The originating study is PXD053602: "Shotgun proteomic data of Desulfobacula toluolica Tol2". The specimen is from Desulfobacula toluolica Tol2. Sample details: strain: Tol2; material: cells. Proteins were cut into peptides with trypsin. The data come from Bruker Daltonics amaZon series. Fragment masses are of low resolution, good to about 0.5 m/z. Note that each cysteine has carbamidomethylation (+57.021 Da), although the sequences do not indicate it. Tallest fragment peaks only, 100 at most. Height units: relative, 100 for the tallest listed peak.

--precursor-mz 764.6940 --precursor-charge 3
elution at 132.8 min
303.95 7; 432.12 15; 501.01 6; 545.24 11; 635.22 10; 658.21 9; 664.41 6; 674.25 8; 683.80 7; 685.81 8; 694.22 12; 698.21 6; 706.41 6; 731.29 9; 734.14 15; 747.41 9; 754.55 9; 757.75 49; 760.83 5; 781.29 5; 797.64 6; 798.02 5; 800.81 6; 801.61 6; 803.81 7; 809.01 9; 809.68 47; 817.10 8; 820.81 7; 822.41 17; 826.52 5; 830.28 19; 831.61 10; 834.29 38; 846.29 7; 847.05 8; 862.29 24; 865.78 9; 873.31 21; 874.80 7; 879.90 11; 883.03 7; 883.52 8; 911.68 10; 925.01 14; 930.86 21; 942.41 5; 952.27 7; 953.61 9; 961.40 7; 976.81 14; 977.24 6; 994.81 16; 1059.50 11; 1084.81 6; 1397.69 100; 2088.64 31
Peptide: MPSAVGYQPTLAVDMGELQER
Probability correct: 0.90
Other contenders: nothing close
Formula: C98H158N26O33S2 | Organism: Desulfobacula toluolica | Precursor neutral mass: 2291.060 Da
Peak assignments: 303.95 [y2] | 432.12 [y3] | 545.24 [y4] | 674.25 [y5] | 731.29 [y6] | 862.29 [y7] | 977.24 [y8] | 953.61 [y17^2] | 706.41 [b7] | 834.29 [b8] | 658.21 [b13^2] | 781.29 [b15^2] | 809.68 [b16^2] | 930.86 [b18^2] | 994.81 [b19^2] | 1059.50 [b20^2] | 800.81 [b16-18^2] | 865.78 [b17-18^2 or b17-17^2]